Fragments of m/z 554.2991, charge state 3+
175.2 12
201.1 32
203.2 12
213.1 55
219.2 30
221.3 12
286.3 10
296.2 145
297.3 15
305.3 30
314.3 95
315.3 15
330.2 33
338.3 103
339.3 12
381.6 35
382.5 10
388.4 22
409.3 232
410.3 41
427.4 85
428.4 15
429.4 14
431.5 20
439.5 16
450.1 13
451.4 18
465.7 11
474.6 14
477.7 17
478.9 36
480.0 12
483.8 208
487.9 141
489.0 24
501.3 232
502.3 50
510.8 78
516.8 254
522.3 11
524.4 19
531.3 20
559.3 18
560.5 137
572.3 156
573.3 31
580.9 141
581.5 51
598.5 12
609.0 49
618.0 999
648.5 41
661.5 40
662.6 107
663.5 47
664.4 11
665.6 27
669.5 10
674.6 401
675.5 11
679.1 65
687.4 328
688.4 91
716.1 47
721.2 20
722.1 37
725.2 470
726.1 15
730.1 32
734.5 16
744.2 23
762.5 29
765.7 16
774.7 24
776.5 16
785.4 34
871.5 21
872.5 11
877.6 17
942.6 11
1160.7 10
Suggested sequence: [+42.0106]-AVTLDK[+304.2054]DAYYR 0.99
Mods: acetylation on the N-terminus and an iTRAQ 8-plex tag on K6 | Elemental formula: C68[13C]7H117N18[15N]O23 | Calculated mass: 1659.8775 Da | Precursor mass error: -1.2 ppm | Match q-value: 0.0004 | Source protein: FACT complex subunit (Supt16h, D4A4J0) | Protein positions: 2-12 | Residues the ladder does not order: none
Fragment annotation: 338.3 = y2; 501.3 = y3; 572.3 = y4; 687.4 = y5; 560.5 = y6^2+; 618.0 = y7^2+; 674.6 = y8^2+; 725.2 = y9^2+; 483.8 = y9^3+; 774.7 = y10^2+; 516.8 = y10^3+; 213.1 = b2; 314.3 = b3; 427.4 = b4; 487.9 = b6^2+; 1160.7 = b8; 580.9 = b8^2+; 662.6 = b9^2+; 744.2 = b10^2+; 609.0 = y7-18^2+; 665.6 = y8-18^2+; 716.1 = y9-18^2+; 296.2 = b3-18; 409.3 = b4-18; 478.9 = b6-18^2+; 410.3 = b4-18 iso1; 428.4 = b4 iso1; 502.3 = y3 iso1; 573.3 = y4 iso1; 688.4 = y5 iso1

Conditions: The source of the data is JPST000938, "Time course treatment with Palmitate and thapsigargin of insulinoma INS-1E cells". Source organism: Rattus rattus. Peptides were produced with trypsin as the protease. Measured on LTQ Orbitrap Velos (CID). Fragment tolerance: 0.5 m/z.